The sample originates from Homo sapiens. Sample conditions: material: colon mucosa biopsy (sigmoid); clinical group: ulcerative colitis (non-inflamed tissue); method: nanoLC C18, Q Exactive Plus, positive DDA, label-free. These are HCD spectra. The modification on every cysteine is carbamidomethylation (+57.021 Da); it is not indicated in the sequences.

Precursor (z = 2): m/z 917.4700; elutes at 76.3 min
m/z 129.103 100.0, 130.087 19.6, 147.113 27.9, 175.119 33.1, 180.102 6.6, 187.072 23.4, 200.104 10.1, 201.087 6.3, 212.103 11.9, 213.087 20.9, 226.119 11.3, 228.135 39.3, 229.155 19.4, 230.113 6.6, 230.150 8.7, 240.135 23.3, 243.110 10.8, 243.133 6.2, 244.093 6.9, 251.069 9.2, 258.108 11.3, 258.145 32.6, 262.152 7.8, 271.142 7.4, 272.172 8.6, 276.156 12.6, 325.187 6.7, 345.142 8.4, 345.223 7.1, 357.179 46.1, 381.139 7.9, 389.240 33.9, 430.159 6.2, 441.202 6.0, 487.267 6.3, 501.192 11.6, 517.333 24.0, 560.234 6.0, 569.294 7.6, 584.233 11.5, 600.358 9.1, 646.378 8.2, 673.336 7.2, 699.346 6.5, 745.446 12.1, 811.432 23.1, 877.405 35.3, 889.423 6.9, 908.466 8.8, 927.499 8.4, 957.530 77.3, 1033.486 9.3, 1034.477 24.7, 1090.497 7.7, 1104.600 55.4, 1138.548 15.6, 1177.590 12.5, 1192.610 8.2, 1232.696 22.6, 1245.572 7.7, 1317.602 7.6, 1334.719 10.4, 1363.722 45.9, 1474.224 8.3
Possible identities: {"ADADGATKFPDVEKLEK": "99%"}
Modified residues: none
Formula: C80H128N20O29
Calculated mass: 1832.9156 Da
Error: +5.4 ppm
Intensity explained: 55%
Stretches of unproven order: A1-D2, D4-G5, P10-D11
Peak assignments:
m/z 129.103 100.0 [y(1)-H2O], 130.087 19.6 [y(1)-NH3], 147.113 27.9 [y(1)], 175.119 33.1 [unassigned], 180.102 6.6 [unassigned], 187.072 23.4 [b(2)], 200.104 10.1 [unassigned], 201.087 6.3 [unassigned], 212.103 11.9 [unassigned], 213.087 20.9 [int PD], 226.119 11.3 [unassigned], 228.135 39.3 [unassigned], 229.155 19.4 [unassigned], 230.113 6.6 [a(3)], 230.150 8.7 [int TK], 240.135 23.3 [unassigned], 243.110 10.8 [unassigned], 243.133 6.2 [int LE], 244.093 6.9 [int ADG], 251.069 9.2 [unassigned], 258.108 11.3 [b(3)], 258.145 32.6 [y(2)-H2O], 262.152 7.8 [unassigned], 271.142 7.4 [unassigned], 272.172 8.6 [unassigned], 276.156 12.6 [y(2)], 325.187 6.7 [unassigned], 345.142 8.4 [int DGAT], 345.223 7.1 [unassigned], 357.179 46.1 [unassigned], 381.139 7.9 [unassigned], 389.240 33.9 [y(3)], 430.159 6.2 [b(5)], 441.202 6.0 [int PDVE], 487.267 6.3 [unassigned], 501.192 11.6 [b(6)], 517.333 24.0 [y(4)], 560.234 6.0 [unassigned], 569.294 7.6 [int PDVEK], 584.233 11.5 [b(7)-H2O], 600.358 9.1 [unassigned], 646.378 8.2 [y(5)], 673.336 7.2 [unassigned], 699.346 6.5 [unassigned], 745.446 12.1 [y(6)], 811.432 23.1 [unassigned], 877.405 35.3 [b(9)], 889.423 6.9 [unassigned], 908.466 8.8 [prec-H2O²⁺], 927.499 8.4 [unassigned], 957.530 77.3 [y(8)], 1033.486 9.3 [unassigned], 1034.477 24.7 [unassigned], 1090.497 7.7 [unassigned], 1104.600 55.4 [y(9)], 1138.548 15.6 [unassigned], 1177.590 12.5 [unassigned], 1192.610 8.2 [unassigned], 1232.696 22.6 [y(10)], 1245.572 7.7 [unassigned], 1317.602 7.6 [b(13)], 1334.719 10.4 [unassigned], 1363.722 45.9 [unassigned], 1474.224 8.3 [unassigned]